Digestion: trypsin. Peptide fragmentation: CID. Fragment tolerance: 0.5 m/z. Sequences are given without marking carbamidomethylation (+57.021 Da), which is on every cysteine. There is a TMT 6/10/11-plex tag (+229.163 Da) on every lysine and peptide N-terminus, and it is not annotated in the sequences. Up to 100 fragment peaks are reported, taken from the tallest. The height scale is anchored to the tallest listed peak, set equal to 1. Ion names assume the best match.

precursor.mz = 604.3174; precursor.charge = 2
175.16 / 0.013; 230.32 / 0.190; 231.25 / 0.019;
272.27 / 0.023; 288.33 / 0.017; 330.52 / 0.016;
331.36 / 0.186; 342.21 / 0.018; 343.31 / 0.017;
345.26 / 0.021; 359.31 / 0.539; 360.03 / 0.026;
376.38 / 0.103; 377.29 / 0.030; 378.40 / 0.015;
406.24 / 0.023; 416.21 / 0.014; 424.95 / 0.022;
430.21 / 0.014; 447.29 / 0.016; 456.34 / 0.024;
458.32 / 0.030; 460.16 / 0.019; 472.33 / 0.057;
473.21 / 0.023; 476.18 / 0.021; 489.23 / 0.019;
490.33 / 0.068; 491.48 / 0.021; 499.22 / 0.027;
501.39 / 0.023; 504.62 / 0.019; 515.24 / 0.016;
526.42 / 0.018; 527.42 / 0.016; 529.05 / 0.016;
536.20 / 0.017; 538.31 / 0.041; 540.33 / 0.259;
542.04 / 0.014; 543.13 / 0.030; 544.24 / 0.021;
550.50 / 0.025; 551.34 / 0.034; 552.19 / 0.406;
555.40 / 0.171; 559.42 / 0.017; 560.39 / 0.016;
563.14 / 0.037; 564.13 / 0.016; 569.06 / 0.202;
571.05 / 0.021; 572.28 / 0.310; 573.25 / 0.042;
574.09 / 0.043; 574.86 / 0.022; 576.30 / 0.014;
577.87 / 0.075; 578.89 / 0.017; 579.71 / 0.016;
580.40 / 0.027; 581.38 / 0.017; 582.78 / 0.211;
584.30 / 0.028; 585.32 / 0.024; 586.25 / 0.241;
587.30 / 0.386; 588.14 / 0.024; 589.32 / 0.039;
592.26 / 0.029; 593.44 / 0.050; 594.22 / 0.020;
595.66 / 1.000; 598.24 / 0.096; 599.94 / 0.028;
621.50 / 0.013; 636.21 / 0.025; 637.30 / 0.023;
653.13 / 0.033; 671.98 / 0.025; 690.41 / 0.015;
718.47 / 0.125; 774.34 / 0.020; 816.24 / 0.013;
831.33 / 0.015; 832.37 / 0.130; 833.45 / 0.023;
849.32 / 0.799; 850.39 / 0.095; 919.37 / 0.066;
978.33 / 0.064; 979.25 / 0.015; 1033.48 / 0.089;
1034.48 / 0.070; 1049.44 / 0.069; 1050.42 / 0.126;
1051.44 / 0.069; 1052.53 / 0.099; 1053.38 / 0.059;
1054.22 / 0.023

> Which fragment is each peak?
595.66: parent-H2O 2+, 849.32: y7, 359.31: b1, 331.36: a1, 555.40: b3, 832.37: b5 or y7-NH3, 718.47: b4, 376.38: y3, 850.39: y7 iso1, 1033.48: b7, 1034.48: b7 iso1, 490.33: y4, 472.33: y4-H2O, 377.29: y3 iso1, 456.34: b2, 272.27: y2-NH3, 491.48: y4 iso1

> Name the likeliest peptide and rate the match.
EPVYNSNR 0.99

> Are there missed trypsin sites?
Count: 0.

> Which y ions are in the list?
y3, y4 and y7.